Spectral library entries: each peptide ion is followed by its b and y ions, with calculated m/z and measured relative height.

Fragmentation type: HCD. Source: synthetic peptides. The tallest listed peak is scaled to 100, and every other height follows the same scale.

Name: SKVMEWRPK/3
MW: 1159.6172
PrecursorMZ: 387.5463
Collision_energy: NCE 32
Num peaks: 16
147.11 15 y1
216.13 32 b2
244.17 22 y2
293.68 11 y4 2+
315.20 21 b3
358.20 4 y5 2+
400.27 27 y3
423.72 22 y6 2+
446.24 6 b4
473.25 10 y7 2+
537.30 2 y8 2+
575.29 4 b5
586.35 89 y4
715.39 100 y5
846.43 61 y6
945.50 6 y7

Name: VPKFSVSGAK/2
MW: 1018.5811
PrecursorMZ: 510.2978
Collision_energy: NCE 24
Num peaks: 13
147.11 3 y1
197.13 7 b2
325.22 4 b3
362.20 1 y4
412.24 26 y8 2+
460.76 100 y9 2+
461.27 44 y5
472.29 3 b4
548.30 6 y6
695.37 19 y7
823.47 18 y8
873.48 3 b9
920.52 7 y9

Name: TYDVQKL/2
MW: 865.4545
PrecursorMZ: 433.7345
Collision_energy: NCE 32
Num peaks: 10
132.10 15 y1
260.20 74 y2
265.12 52 b2
380.15 28 b3
383.21 2 y6 2+
388.26 21 y3
479.21 4 b4
487.32 20 y4
602.35 100 y5
765.41 16 y6

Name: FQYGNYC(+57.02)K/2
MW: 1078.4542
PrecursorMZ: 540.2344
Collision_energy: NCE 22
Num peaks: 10
147.11 2 y1
276.13 57 b2
307.14 3 y2
439.20 5 b3
466.70 6 y7 2+
470.21 3 y3
584.25 2 y4
641.27 21 y5
804.33 100 y6
932.39 4 y7

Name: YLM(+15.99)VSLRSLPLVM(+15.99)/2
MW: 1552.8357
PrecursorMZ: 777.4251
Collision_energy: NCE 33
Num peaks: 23
166.05 100 y1
265.12 93 y2
277.15 17 b2
378.21 5 y3
424.19 29 b3
440.24 2 b7 2+
475.26 85 y4
483.76 9 b8 2+
523.26 4 b4
540.30 7 b9 2+
588.34 2 y5
588.83 14 b10 2+
645.37 2 b11 2+
831.48 6 y7
879.48 5 b7
944.56 7 y8
966.51 11 b8
1031.59 22 y9
1079.59 57 b9
1130.66 17 y10
1277.70 9 y11
1289.73 31 b11
1388.80 16 b12

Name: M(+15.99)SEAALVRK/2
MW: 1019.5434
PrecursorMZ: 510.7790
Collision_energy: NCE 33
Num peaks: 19
147.11 9 y1
235.07 46 b2
258.19 1 y4 2+
293.71 3 y5 2+
303.21 13 y2
329.22 8 y6 2+
364.12 31 b3
393.75 5 y7 2+
402.28 24 y3
435.15 8 b4
437.26 7 y8 2+
437.73 2 b8 2+
506.19 4 b5
515.37 42 y4
586.40 75 y5
619.28 1 b6
657.44 100 y6
786.48 58 y7
873.52 41 y8

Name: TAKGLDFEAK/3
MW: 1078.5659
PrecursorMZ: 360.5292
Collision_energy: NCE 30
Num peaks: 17
147.11 51 y1
173.09 14 b2
218.15 100 y2
247.63 8 y4 2+
293.66 4 b6 2+
301.19 4 b3
347.19 29 y3
358.21 11 b4
454.25 12 y8 2+
471.29 10 b5
489.77 6 y9 2+
494.26 35 y4
586.32 15 b6
609.29 18 y5
722.37 3 y6
733.39 3 b7
779.39 38 y7

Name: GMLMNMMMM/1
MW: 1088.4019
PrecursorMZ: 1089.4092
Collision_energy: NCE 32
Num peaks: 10
150.06 4 y1
189.07 40 b2
281.10 34 y2
302.15 100 b3
412.14 9 y3
433.19 27 b4
547.24 37 b5
678.28 54 b6
809.32 20 b7
940.36 3 b8

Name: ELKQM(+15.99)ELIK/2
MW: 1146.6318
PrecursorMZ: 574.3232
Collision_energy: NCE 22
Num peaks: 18
147.11 38 y1
243.13 12 b2
260.20 16 y2
371.23 5 b3
373.28 11 y3
444.73 8 b7 2+
453.26 84 y7 2+
499.29 4 b4
501.27 4 b8 2+
502.32 3 y4
509.80 100 y8 2+
646.32 5 b5
649.36 15 y5
775.37 7 b6
777.42 41 y6
888.45 8 b7
905.51 25 y7
1001.53 16 b8

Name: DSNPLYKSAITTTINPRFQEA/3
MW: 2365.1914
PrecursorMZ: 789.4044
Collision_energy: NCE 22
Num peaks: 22
219.10 5 y2
374.19 5 y6 2+
431.21 5 y7 2+
545.28 11 b10 2+
588.80 11 y10 2+
595.81 16 b11 2+
639.33 11 y11 2+
646.33 11 b12 2+
690.31 11 b6
696.85 11 b13 2+
747.38 84 y6
753.40 16 b14 2+
810.42 11 b15 2+
861.42 100 y7
936.99 11 b17 2+
974.51 37 y8
1010.53 5 b18 2+
1025.55 21 y18 2+
1074.56 26 b19 2+
1075.55 26 y9
1089.56 16 b10
1176.60 11 y10

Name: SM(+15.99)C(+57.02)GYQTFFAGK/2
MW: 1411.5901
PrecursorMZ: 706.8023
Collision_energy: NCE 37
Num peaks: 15
147.11 30 y1
204.13 100 y2
235.07 66 b2
275.17 91 y3
395.11 9 b3
422.24 72 y4
452.13 6 b4
569.31 36 y5
615.19 4 b5
670.36 42 y6
798.41 15 y7
844.30 1 b7
961.48 11 y8
1018.50 19 y9
1178.53 14 y10

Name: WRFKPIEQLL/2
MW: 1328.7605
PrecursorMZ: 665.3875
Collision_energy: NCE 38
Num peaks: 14
132.10 25 y1
245.19 27 y2
343.19 36 b2
358.21 21 b5 2+
414.75 15 b6 2+
479.27 14 b7 2+
490.26 20 b3
543.30 24 b8 2+
599.84 6 b9 2+
618.35 100 b4
715.40 10 b5
828.49 32 b6
957.53 67 b7
1085.59 29 b8